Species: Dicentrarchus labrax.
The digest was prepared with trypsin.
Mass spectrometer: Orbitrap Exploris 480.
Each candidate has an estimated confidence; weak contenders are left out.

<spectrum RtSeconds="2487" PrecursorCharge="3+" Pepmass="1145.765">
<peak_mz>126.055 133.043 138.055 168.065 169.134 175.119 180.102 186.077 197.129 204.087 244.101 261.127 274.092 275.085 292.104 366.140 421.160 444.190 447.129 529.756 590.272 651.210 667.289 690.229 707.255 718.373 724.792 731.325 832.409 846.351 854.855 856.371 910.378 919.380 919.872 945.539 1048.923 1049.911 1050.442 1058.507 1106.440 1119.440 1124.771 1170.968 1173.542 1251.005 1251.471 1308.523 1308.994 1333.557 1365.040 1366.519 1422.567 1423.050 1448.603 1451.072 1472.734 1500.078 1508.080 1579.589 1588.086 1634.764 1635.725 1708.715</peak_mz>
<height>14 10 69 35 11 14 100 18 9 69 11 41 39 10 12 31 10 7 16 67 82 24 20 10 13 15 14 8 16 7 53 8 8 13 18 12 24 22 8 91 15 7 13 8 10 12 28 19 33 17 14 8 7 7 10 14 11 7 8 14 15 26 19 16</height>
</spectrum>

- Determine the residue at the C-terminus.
  Arginine [R].

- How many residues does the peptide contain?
  The peptide is 29 residues long.

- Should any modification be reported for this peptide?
  Yes, the peptide bears oxidation on M2, carbamidomethylation on C3, carbamidomethylation on C9, carbamidomethylation on C19 and carbamidomethylation on C26.

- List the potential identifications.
  LM(ox)C(cam)NGDLDC(cam)EDGSDEPYDC(cam)DPENKPC(cam)GTR [99%]

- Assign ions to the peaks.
  y1 +R at 175.119 | y5 at 590.272 | y6 +K at 718.373 | y7 +N at 832.409 | y9 +PE at 1058.507 | y9²⁺ at 529.756 | y10 +D at 1173.542 | y11 +C(cam) at 1333.557 | y11²⁺ at 667.289 | y12 +D at 1448.603 | y12²⁺ at 724.792 | y14 +PY at 1708.715 | y14²⁺ at 854.855 | y15²⁺ +E at 919.380 | y18²⁺ +GSD at 1048.923 | y19²⁺ +D at 1106.440 | y20²⁺ +E at 1170.968 | y23²⁺ +LDC(cam) at 1365.040 | y24²⁺ +D at 1422.567 | y25²⁺ +G at 1451.072 | y26²⁺ +N at 1508.080 | y27²⁺ +C(cam) at 1588.086 | b2 +LM(ox) at 261.127 | b3 +C(cam) at 421.160 | b6 +NGD at 707.255 | y14-NH3²⁺ at 846.351 | y15-H2O²⁺ at 910.378 | y27-NH3²⁺ at 1579.589 | b2-CH4SO at 197.129 | b6-NH3 at 690.229 | internal C(cam)NGD at 447.129 | internal PYDC(cam)D at 651.210 | immonium C(cam) at 133.043

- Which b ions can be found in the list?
  b2, b3 and b6.

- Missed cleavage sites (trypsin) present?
  None present.

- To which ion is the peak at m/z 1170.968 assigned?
  That peak, m/z 1170.968, is y20²⁺: the last 20 residues (EDGSDEPYDCDPENKPCGTR), charge 2+.